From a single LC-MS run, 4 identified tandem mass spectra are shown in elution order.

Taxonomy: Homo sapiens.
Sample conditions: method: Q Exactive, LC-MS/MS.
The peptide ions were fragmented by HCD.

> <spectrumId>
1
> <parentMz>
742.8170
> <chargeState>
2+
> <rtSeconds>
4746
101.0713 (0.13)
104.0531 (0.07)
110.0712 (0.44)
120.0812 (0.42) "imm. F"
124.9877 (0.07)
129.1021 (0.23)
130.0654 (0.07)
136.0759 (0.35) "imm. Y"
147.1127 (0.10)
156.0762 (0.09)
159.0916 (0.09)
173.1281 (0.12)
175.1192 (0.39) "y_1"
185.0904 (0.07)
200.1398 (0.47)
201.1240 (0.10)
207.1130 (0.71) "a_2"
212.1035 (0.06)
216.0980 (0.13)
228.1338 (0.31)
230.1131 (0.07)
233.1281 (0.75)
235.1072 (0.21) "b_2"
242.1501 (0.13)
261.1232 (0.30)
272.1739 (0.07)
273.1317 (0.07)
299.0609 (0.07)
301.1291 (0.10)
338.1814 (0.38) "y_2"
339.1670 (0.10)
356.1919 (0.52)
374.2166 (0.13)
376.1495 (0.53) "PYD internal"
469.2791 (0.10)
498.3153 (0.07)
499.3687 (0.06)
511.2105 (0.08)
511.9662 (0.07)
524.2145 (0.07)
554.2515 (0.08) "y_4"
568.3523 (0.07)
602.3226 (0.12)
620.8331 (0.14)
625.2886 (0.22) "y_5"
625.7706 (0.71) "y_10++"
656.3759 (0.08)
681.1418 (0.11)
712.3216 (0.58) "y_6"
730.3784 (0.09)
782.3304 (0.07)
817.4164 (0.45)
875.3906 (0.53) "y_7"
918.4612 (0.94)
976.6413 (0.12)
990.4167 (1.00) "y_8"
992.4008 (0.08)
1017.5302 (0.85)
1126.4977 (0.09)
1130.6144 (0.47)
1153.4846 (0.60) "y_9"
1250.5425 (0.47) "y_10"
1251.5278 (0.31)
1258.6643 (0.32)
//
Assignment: SFPYDYSASEYR [0.90]
Calculated mass: 1483.6256 Da | Backbone bonds with an ion: 9 of 11 | Observed mass: 1483.619 Da

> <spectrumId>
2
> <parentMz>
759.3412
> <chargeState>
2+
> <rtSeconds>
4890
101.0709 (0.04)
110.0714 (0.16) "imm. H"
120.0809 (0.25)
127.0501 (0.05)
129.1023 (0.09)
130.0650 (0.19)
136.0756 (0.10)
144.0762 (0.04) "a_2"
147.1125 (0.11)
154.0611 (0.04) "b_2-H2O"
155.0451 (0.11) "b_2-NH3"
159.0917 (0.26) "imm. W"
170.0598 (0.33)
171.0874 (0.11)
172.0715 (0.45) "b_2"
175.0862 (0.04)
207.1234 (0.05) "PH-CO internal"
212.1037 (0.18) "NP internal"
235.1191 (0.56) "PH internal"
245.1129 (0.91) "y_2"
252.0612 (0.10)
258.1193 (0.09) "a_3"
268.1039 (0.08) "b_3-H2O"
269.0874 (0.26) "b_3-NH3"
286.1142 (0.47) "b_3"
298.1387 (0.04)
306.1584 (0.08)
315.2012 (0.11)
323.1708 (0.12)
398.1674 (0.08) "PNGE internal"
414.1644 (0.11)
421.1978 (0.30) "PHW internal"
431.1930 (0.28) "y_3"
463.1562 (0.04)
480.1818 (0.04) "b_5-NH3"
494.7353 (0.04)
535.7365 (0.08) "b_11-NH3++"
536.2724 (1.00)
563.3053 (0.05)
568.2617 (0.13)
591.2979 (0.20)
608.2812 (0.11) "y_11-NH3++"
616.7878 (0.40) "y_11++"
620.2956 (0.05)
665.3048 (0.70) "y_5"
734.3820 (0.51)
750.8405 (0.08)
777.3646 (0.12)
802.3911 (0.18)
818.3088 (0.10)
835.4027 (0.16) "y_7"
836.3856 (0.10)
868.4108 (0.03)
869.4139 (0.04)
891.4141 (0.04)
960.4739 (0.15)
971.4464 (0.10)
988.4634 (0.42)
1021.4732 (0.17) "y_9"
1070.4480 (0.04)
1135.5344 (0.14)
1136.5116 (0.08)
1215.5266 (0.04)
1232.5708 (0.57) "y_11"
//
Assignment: NGNPNGEGLPHWPE [0.99]
Calculated mass: 1516.6695 Da | Backbone bonds with an ion: 7 of 13 | Observed mass: 1516.668 Da

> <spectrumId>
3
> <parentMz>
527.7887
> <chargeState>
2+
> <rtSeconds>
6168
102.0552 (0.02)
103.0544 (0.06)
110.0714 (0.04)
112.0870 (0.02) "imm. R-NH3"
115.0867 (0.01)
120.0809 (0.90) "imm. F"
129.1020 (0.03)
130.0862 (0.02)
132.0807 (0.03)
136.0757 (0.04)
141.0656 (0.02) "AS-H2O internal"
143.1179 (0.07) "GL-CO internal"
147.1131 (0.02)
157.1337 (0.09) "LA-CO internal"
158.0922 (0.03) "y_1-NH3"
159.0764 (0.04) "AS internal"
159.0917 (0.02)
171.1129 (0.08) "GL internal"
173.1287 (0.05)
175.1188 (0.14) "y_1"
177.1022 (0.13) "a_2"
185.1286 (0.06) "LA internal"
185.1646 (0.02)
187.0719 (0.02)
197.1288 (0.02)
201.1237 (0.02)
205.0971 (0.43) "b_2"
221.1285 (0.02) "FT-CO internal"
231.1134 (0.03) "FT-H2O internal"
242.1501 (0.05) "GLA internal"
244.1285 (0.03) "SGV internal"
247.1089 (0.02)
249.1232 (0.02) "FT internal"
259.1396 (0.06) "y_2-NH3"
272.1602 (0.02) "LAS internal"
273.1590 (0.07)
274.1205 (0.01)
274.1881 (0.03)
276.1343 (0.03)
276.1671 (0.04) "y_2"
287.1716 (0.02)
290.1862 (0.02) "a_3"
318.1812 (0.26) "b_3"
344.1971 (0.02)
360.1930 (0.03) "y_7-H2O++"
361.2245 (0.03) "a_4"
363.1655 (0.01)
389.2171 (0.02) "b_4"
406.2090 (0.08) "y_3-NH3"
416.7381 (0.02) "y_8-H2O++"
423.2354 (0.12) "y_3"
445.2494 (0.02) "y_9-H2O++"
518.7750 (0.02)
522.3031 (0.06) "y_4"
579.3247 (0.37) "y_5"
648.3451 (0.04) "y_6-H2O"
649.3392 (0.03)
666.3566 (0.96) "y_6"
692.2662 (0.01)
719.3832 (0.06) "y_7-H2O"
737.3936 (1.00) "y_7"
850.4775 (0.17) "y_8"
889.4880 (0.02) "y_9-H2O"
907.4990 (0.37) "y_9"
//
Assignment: FGLASGVFTR [0.99]
Calculated mass: 1053.5607 Da | Backbone bonds with an ion: 9 of 9 | Observed mass: 1053.563 Da

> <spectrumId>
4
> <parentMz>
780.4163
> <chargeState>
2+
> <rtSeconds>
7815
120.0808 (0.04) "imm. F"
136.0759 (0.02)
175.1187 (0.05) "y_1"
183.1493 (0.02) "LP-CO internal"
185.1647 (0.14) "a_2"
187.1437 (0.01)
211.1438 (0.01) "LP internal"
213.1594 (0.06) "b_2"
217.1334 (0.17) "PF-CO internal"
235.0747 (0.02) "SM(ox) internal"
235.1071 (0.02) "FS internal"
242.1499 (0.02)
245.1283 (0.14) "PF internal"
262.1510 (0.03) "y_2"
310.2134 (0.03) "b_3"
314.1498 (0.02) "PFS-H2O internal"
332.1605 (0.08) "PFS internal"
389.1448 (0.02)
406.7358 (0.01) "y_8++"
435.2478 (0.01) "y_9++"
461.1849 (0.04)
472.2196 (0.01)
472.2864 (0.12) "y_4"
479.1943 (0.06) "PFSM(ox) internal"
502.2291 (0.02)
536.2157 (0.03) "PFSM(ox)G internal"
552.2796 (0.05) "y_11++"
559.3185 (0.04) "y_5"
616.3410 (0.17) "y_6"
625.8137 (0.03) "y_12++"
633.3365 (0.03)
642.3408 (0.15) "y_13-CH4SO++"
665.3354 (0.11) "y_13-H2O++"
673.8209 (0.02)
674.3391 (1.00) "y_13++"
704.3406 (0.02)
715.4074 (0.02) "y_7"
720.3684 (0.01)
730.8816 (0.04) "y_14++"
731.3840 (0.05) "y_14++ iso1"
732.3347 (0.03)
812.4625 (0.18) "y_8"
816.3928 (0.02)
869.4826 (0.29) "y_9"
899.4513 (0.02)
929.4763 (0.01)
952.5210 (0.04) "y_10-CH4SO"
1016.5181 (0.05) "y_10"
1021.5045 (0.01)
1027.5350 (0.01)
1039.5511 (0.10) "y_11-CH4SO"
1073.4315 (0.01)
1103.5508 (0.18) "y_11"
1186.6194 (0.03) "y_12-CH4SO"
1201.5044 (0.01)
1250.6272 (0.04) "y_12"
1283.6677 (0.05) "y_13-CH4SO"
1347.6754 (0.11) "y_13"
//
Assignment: VLPFSM(ox)GPVGSPLSR [0.99]
Calculated mass: 1558.8177 Da | Backbone bonds with an ion: 13 of 14 | Observed mass: 1558.818 Da